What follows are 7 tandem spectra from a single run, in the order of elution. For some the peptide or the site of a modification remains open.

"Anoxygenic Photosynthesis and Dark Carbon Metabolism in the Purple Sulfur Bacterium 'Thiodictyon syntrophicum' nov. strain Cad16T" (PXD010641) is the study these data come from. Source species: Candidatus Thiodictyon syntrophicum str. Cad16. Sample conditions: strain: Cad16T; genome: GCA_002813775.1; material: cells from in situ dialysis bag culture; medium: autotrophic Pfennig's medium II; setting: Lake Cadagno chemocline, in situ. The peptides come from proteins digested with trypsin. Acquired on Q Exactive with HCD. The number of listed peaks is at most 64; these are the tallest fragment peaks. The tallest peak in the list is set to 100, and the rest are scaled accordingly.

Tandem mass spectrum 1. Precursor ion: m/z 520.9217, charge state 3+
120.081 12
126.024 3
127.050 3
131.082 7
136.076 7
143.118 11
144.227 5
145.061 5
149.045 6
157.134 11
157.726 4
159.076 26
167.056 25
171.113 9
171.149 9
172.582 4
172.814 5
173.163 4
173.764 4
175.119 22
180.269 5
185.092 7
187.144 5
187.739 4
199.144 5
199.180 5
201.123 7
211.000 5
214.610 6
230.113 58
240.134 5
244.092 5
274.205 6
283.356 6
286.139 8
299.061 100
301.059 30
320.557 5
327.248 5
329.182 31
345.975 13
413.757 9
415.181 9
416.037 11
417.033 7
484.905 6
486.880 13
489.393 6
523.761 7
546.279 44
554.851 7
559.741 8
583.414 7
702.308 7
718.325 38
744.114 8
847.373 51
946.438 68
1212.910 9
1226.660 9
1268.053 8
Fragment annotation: 120.081 [imm. F], 145.061 [a2+], 175.119 [y1+], 230.113 [internal SAA], 286.139 [b3+], 329.182 [internal GISA], 415.181 [y7-H2O++], 546.279 [y4+], 718.325 [y6+], 847.373 [y7+], 946.438 [y8+]
Suggested sequence: DGISAAVVEGDSFHR at M+1, probability 0.90
Mods: none
Share of listed intensity explained: 42%
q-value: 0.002
Residues the ladder does not order: D1-I3, S4-V7, G10-D11, S12-H14

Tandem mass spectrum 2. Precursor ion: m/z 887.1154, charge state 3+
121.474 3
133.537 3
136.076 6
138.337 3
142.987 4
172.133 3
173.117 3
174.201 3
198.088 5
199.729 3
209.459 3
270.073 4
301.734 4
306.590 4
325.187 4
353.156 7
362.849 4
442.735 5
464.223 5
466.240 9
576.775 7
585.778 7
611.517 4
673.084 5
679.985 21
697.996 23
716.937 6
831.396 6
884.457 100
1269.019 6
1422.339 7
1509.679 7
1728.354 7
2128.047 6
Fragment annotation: 136.076 [imm. Y], 198.088 [b3-H2O+], 325.187 [internal PVQ], 353.156 [b4+], 442.735 [y7++], 466.240 [b5+], 576.775 [b12-H2O++], 585.778 [b12++], 831.396 [b16++], 884.457 [y7+]
Suggested sequence: SGAHLPYSANTAYLNTIPVQQQER at M+1, probability 0.60

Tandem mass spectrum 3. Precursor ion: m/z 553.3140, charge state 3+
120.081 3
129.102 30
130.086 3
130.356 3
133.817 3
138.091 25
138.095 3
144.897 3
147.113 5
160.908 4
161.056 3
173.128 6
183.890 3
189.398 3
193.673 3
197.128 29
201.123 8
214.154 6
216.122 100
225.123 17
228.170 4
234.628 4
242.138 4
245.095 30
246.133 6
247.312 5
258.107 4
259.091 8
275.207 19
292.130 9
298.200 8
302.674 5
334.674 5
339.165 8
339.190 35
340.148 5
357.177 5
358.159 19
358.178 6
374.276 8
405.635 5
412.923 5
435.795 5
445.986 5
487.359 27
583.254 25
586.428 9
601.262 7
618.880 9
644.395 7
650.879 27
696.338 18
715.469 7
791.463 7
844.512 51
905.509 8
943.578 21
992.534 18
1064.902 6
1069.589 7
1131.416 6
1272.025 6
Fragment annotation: 129.102 [y1-H2O+], 130.086 [y1-NH3+], 147.113 [y1+], 214.154 [a2+], 225.123 [b2-NH3+], 275.207 [y2+], 339.165 [b3-H2O+], 340.148 [b3-NH3+], 357.177 [b3+], 358.159 [internal VEE], 358.178 [internal PM[Oxidation]L], 374.276 [y3+], 487.359 [y4+], 583.254 [b5-H2O+], 586.428 [y5+], 601.262 [b5+], 618.880 [y11-CH4SO++], 650.879 [y11++], 696.338 [b6-H2O+], 715.469 [y6+], 844.512 [y7+], 943.578 [y8+]
Suggested sequence: QLDPM[Oxidation]LVEEVIVKK at M+1, probability 0.99
Mods: oxidation on M5
Share of listed intensity explained: 45%
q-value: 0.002
Residues the ladder does not order: Q1-D3, P4-M5

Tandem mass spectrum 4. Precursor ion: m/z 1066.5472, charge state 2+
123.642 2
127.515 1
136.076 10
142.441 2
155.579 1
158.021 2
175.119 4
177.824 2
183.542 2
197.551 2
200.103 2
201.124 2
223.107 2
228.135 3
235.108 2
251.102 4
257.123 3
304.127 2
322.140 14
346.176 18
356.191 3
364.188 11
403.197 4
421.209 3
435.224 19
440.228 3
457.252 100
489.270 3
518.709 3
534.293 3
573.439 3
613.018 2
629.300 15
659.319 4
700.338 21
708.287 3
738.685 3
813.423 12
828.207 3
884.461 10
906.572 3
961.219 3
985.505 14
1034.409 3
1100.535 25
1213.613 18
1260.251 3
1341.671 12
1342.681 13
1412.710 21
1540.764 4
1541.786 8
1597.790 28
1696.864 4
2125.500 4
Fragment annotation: 136.076 [imm. Y], 175.119 [y1+], 200.103 [internal QA], 201.124 [b2+], 223.107 [internal SY-CO], 228.135 [internal AVG], 235.108 [internal YA], 251.102 [internal SY], 257.123 [internal GQA], 304.127 [internal SYA-H2O], 322.140 [internal SYA], 346.176 [b3-H2O+], 356.191 [internal AVGQ], 364.188 [b3+], 421.209 [internal SYAV], 435.224 [b4+], 440.228 [y4-NH3+], 457.252 [y4+], 534.293 [b5+], 629.300 [y6+], 700.338 [y7+], 813.423 [y8+], 884.461 [y9+], 985.505 [y10+], 1100.535 [y11+], 1213.613 [y12+], 1341.671 [y13+], 1342.681 [y13+ iso1], 1412.710 [y14+], 1540.764 [y15+], 1541.786 [b16-H2O+], 1597.790 [y16+], 1696.864 [y17+]
Suggested sequence: LSYAVGQAQLDTALAGDPNAR at M+1, probability 0.99
Mods: none
Share of listed intensity explained: 87%
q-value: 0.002
Residues the ladder does not order: L1-S2, G16-D17, P18-A20

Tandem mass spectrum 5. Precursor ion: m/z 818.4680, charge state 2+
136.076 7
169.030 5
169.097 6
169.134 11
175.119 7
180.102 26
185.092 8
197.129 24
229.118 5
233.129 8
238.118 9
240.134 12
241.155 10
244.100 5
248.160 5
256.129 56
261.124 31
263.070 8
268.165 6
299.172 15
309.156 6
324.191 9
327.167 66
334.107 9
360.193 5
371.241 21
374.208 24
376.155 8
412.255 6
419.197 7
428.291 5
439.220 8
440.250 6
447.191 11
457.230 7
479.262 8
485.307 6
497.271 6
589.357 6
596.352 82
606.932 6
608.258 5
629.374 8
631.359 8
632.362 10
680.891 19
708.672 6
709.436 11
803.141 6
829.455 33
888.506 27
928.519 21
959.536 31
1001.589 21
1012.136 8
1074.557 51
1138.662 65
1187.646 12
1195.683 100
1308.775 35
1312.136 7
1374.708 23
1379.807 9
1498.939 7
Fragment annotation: 169.097 [internal PA], 175.119 [y1+], 185.092 [b2+], 229.118 [internal EV], 238.118 [b3-H2O+], 240.134 [internal PAA], 256.129 [b3+], 268.165 [internal LGP], 299.172 [a4+], 309.156 [b4-H2O+], 327.167 [b4+], 412.255 [a5+], 440.250 [b5+], 479.262 [b6-H2O+], 497.271 [b6+], 629.374 [y5+], 829.455 [y7+], 928.519 [y8+], 1138.662 [y10+], 1195.683 [y11+], 1308.775 [y12+], 1379.807 [y13+]
Suggested sequence: SPAALGPLVAEVQVQR at M+1, probability 0.99
Mods: none
Share of listed intensity explained: 45%
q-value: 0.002
Residues the ladder does not order: S1-P2, P7-L8, A10-E11, V12-Q15

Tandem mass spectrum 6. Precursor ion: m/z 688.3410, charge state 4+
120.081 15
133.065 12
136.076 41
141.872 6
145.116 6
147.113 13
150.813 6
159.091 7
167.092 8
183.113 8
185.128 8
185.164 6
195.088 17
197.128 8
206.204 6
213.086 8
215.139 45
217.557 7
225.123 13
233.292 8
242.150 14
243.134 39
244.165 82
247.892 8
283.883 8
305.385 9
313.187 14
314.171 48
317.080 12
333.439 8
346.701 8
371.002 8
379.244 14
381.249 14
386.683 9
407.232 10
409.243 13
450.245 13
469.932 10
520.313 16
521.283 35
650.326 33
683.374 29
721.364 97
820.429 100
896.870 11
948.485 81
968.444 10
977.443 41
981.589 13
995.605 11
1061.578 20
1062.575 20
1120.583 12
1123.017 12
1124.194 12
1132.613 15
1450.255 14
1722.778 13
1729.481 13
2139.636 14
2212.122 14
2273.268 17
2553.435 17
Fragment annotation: 120.081 [imm. F], 136.076 [imm. Y], 147.113 [y1+], 185.164 [a2+], 244.165 [y2+], 520.313 [y4+], 683.374 [y5+], 977.443 [b19++]
Suggested sequence: VIGHPDGFGFVRPDDGGDDLYLYPK at M+1, probability 0.90
Mods: none
Share of listed intensity explained: 19%
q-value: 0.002
Residues the ladder does not order: V1-D19, L22-Y23

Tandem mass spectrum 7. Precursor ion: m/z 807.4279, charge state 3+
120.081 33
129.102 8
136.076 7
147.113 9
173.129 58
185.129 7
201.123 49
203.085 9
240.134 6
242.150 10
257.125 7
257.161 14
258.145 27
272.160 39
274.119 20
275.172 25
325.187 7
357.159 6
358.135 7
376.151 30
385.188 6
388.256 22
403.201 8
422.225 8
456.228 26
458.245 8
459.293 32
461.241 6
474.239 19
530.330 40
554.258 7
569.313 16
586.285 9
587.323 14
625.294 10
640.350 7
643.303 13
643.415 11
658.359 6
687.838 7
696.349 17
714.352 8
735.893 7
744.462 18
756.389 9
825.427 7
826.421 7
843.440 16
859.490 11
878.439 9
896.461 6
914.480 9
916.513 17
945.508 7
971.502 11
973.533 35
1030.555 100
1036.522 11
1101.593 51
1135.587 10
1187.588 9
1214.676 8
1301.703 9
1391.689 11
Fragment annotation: 120.081 [imm. F], 129.102 [y1-H2O+], 147.113 [y1+], 173.129 [a2+], 185.129 [internal AI], 201.123 [b2+], 203.085 [internal AM], 242.150 [internal IQ], 257.125 [internal ANA], 257.161 [y2-H2O+], 258.145 [y2-NH3+], 272.160 [b3+], 275.172 [y2+], 385.188 [b4-H2O+], 388.256 [y3+], 403.201 [b4+], 456.228 [b5-H2O+], 459.293 [y4+], 474.239 [b5+], 530.330 [y5+], 569.313 [b6-H2O+], 587.323 [b6+], 640.350 [b7-H2O+], 643.415 [y6+], 658.359 [b7+], 744.462 [y7+], 825.427 [b9-H2O+], 826.421 [b9-NH3+], 843.440 [b9+], 859.490 [y8+], 896.461 [b10-H2O+], 914.480 [b10+], 916.513 [y9+], 971.502 [b11+], 973.533 [y10+], 1030.555 [y11+], 1101.593 [y12+], 1187.588 [b13-H2O+], 1214.676 [y13+], 1301.703 [y14+]
Suggested sequence: TVAMAIANAAGFSLAGGGDTIAAIQK at M+1, probability 0.99
Mods: none
Share of listed intensity explained: 77%
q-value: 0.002
Residues the ladder does not order: T1-V2, N8-A9